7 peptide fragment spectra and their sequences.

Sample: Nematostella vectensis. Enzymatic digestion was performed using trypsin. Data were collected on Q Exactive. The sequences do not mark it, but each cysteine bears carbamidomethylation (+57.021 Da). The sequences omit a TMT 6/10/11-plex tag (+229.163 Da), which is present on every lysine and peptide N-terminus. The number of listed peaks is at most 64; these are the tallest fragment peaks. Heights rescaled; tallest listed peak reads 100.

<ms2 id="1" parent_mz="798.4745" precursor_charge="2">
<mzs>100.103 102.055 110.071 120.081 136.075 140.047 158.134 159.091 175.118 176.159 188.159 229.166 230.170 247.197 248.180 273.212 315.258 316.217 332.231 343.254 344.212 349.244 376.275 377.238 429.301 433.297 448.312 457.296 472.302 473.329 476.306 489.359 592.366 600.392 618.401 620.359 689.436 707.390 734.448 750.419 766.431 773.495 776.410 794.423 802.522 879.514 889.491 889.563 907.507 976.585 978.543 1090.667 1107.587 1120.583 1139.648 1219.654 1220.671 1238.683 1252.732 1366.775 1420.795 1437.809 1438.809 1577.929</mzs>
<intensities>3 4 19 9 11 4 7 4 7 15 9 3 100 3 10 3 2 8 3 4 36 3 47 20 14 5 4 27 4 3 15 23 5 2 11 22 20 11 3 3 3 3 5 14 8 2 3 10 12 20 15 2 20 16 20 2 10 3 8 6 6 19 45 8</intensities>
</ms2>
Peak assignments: 376.275 is y1, 489.359 is y2, 618.401 is y3, 689.436 is y4, 802.522 is y5, 976.585 is y7, 1139.648 is y8, 1252.732 is y9, 344.212 is b1, 457.296 is b2, 620.359 is b3, 707.390 is b4, 794.423 is b5, 907.507 is b6, 978.543 is b7, 1107.587 is b8, 1220.671 is b9, 600.392 is y3-H2O, 776.410 is b5-H2O, 889.491 is b6-H2O, 316.217 is a1, 429.301 is a2, 592.366 is a3, 766.431 is a5, 879.514 is a6, 102.055 is imm. E, 136.075 is imm. Y, 230.170 is intact tag
Best match: NLYSSLAELK
Certainty: 99%
Not ruled out: -
PTMs: only the fixed ones | Theoretical neutral mass: 1594.9336 Da | Precursor error: +0.5 ppm | Explained intensity: 63%

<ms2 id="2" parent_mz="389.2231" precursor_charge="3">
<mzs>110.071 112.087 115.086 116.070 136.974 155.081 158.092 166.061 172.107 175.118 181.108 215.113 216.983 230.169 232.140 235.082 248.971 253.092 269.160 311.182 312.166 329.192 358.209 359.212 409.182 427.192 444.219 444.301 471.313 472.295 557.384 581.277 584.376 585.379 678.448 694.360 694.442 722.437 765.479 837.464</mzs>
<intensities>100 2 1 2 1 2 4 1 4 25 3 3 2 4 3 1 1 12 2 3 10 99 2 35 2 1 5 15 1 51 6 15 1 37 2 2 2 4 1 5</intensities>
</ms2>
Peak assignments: 175.118 is y1, 232.140 is y2, 329.192 is y3, 444.219 is y4, 581.277 is y5, 694.360 is y6, 359.212 is b1, 472.295 is b2, 585.379 is b3, 722.437 is b4, 837.464 is b5, 158.092 is y1-NH3, 215.113 is y2-NH3, 311.182 is y3-H2O, 312.166 is y3-NH3, 427.192 is y4-NH3, 444.301 is a2, 557.384 is a3, 694.442 is a4, 155.081 is int. PG, 253.092 is int. HD, 110.071 is imm. H, 112.087 is imm. R-NH3, 230.169 is intact tag
Best match: EIIHDPGR
Certainty: 99%
Not ruled out: -
PTMs: only the fixed ones | Theoretical neutral mass: 1164.6454 Da | Precursor error: +1.8 ppm | Explained intensity: 94% | Species: Nematostella vectensis

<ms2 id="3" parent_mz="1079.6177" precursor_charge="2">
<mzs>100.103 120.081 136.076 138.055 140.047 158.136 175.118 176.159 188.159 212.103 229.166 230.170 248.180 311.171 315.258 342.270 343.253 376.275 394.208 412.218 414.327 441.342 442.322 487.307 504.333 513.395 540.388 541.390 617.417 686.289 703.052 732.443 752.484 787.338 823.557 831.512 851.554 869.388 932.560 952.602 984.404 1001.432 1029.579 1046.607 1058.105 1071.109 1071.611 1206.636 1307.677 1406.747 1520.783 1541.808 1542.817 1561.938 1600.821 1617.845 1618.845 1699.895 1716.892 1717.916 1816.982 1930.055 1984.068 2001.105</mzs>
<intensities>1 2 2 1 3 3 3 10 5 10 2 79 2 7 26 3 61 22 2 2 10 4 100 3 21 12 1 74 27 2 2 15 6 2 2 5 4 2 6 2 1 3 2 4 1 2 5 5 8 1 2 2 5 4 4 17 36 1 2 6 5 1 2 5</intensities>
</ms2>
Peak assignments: 376.275 is y1, 504.333 is y2, 617.417 is y3, 732.443 is y4, 831.512 is y5, 932.560 is y6, 1046.607 is y7, 1206.636 is y8, 1307.677 is y9, 1406.747 is y10, 1520.783 is y11, 1617.845 is y12, 343.253 is b1, 442.322 is b2, 541.390 is b3, 752.484 is b5, 851.554 is b6, 952.602 is b7, 1541.808 is b12, 487.307 is y2-NH3, 1029.579 is y7-NH3, 1600.821 is y12-NH3, 1699.895 is y13-NH3, 315.258 is a1, 414.327 is a2, 513.395 is a3, 823.557 is a6, 1071.109 is p-NH3²⁺, 212.103 is int. PN, 311.171 is int. VPN, 412.218 is int. PNVT, 686.289 is int. PNVTCN, 230.170 is intact tag
Best match: IVVPNVTCNTVDIQK
Certainty: 99%
Not ruled out: -
PTMs: only the fixed ones | Theoretical neutral mass: 2157.2233 Da | Precursor error: -1.1 ppm | Explained intensity: 81% | Species: Nematostella vectensis

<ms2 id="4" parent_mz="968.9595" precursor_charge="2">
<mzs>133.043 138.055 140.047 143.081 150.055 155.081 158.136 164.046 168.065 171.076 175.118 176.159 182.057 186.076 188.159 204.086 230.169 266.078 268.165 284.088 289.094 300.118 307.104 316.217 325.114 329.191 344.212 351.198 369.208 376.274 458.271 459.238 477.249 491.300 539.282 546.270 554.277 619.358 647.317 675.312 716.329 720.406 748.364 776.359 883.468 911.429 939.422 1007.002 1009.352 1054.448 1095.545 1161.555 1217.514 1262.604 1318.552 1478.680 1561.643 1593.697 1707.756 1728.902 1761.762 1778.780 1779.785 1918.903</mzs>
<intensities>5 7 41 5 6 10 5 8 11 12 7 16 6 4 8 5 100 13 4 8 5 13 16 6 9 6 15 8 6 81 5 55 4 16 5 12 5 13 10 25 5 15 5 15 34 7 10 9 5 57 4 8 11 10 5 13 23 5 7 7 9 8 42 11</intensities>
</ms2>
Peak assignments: 376.274 is y1, 491.300 is y2, 619.358 is y3, 720.406 is y4, 883.468 is y5, 1161.555 is y7, 1262.604 is y8, 1478.680 is y10, 1593.697 is y11, 344.212 is b1, 459.238 is b2, 546.270 is b3, 675.312 is b4, 776.359 is b5, 939.422 is b6, 1054.448 is b7, 1217.514 is b8, 1318.552 is b9, 1561.643 is b11, 316.217 is a1, 647.317 is a4, 748.364 is a5, 911.429 is a6, 230.169 is intact tag
Best match: NDSETYDYTQDK
Certainty: 99%
Not ruled out: -
PTMs: only the fixed ones | Theoretical neutral mass: 1935.9104 Da | Precursor error: -3.1 ppm | Explained intensity: 60% | Species: Nematostella vectensis

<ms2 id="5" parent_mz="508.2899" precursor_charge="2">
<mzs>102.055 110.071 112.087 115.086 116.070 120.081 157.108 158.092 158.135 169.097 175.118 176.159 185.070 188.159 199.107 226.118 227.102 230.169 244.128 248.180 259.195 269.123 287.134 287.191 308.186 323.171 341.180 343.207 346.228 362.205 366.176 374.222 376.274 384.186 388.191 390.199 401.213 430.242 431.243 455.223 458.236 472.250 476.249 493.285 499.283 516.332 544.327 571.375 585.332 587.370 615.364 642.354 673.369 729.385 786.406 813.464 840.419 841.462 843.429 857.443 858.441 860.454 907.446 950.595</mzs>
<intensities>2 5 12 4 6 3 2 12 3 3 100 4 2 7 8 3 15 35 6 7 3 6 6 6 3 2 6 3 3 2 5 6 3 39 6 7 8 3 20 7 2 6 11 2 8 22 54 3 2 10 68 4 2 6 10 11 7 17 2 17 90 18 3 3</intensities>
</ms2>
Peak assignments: 175.118 is y1, 401.213 is y3, 472.250 is y4, 585.332 is y5, 642.354 is y6, 729.385 is y7, 287.191 is b1, 374.222 is b2, 431.243 is b3, 544.327 is b4, 615.364 is b5, 841.462 is b7, 157.108 is y1-H2O, 158.092 is y1-NH3, 287.134 is y2-NH3, 384.186 is y3-NH3, 455.223 is y4-NH3, 259.195 is a1, 346.228 is a2, 516.332 is a4, 587.370 is a5, 813.464 is a7, 499.283 is p-H2O²⁺, 169.097 is int. AP, 199.107 is int. PE-CO, 227.102 is int. PE, 102.055 is imm. E, 112.087 is imm. R-NH3, 230.169 is intact tag
Best match: GSGIAPER
Certainty: 99%
Not ruled out: -
PTMs: only the fixed ones | Theoretical neutral mass: 1014.5661 Da | Precursor error: -0.8 ppm | Explained intensity: 65% | Species: Nematostella vectensis

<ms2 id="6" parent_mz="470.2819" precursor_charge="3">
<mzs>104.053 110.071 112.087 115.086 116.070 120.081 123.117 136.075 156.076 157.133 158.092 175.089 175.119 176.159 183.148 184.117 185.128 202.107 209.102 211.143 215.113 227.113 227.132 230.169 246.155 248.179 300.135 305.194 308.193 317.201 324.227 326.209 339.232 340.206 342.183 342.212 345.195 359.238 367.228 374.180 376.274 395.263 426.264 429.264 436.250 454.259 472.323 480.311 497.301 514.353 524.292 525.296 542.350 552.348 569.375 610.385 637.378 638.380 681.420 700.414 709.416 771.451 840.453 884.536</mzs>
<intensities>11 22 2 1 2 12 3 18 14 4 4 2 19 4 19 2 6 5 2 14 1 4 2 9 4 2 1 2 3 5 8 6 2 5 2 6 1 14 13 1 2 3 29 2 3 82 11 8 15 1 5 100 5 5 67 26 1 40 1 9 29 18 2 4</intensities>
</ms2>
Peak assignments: 175.119 is y1, 246.155 is y2, 359.238 is y3, 472.323 is y4, 569.375 is y5, 700.414 is y6, 771.451 is y7, 884.536 is y8, 317.201 is b1, 454.259 is b2, 525.296 is b3, 638.380 is b4, 709.416 is b5, 840.453 is b6, 158.092 is y1-NH3, 342.212 is y3-NH3, 552.348 is y5-NH3, 436.250 is b2-H2O, 426.264 is a2, 497.301 is a3, 610.385 is a4, 681.420 is a5, 157.133 is int. AL-CO, 183.148 is int. PI-CO, 185.128 is int. AL, 209.102 is int. HA, 211.143 is int. PI, 300.135 is int. AMP, 324.227 is int. PIL, 342.183 is int. MPI, 395.263 is int. PILA, 104.053 is imm. M, 110.071 is imm. H, 112.087 is imm. R-NH3, 230.169 is intact tag
Best match: SHALAMPILAR
Certainty: 99%
Not ruled out: -
PTMs: only the fixed ones | Theoretical neutral mass: 1407.8223 Da | Precursor error: +1.1 ppm | Explained intensity: 82% | Species: Nematostella vectensis

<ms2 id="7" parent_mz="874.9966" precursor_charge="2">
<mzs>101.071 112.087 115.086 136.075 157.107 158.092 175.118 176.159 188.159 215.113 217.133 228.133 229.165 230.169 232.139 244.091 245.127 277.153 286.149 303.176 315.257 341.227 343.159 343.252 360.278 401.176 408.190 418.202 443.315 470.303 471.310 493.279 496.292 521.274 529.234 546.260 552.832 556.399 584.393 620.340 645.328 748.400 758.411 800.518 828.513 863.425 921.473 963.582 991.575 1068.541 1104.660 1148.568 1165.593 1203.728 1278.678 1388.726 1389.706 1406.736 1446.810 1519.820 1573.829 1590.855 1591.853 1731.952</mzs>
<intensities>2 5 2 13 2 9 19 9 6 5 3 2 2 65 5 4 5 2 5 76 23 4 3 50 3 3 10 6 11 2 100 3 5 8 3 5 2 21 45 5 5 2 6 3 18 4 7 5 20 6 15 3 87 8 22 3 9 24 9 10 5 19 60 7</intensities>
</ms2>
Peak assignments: 175.118 is y1, 232.139 is y2, 303.176 is y3, 418.202 is y4, 546.260 is y5, 645.328 is y6, 758.411 is y7, 921.473 is y8, 1068.541 is y9, 1165.593 is y10, 1278.678 is y11, 1406.736 is y12, 343.252 is b1, 471.310 is b2, 584.393 is b3, 828.513 is b5, 991.575 is b6, 1104.660 is b7, 1203.728 is b8, 1446.810 is b10, 157.107 is y1-H2O, 158.092 is y1-NH3, 215.113 is y2-NH3, 286.149 is y3-NH3, 401.176 is y4-NH3, 529.234 is y5-NH3, 1148.568 is y10-NH3, 1388.726 is y12-H2O, 1389.706 is y12-NH3, 315.257 is a1, 443.315 is a2, 556.399 is a3, 800.518 is a5, 963.582 is a6, 217.133 is int. PF-CO, 228.133 is int. VQ, 244.091 is int. QD, 245.127 is int. PF, 277.153 is int. YL, 343.159 is int. VQD, 408.190 is int. PFY, 521.274 is int. LPFY, 620.340 is int. PFYLV, 748.400 is int. PFYLVQ, 101.071 is imm. Q, 112.087 is imm. R-NH3, 136.075 is imm. Y, 230.169 is intact tag
Best match: LQLPFYLVQDAGR
Certainty: 99%
Not ruled out: -
PTMs: only the fixed ones | Theoretical neutral mass: 1747.9824 Da | Precursor error: -2.1 ppm | Explained intensity: 84% | Species: Nematostella vectensis